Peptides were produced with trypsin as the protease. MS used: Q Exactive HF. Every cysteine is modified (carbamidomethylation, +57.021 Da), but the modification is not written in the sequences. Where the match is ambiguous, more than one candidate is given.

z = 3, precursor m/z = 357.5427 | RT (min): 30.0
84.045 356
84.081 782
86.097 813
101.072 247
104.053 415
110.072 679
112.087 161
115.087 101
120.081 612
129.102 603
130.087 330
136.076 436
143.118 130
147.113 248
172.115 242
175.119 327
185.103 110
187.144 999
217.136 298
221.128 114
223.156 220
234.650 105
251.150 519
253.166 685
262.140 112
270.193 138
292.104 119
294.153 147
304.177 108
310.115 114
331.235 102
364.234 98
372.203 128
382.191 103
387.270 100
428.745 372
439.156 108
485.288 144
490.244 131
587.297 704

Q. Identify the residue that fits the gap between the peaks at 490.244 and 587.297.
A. A gap of 97.053 fits proline (P), residue mass 97.053.

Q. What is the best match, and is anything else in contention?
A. TLIRPPMSR [high, 99%]

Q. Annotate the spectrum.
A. a2+ at 187.144 | Imm-L/I at 86.097 | y5+ at 587.297 | Imm-M at 104.053 | y7++ at 428.745 | y1+ at 175.119 | Imm-R-NH3 at 112.087 | y5++ at 294.153 | y8++ at 485.288 | y4+ at 490.244 | y6++ at 372.203

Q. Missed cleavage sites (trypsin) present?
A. It has none.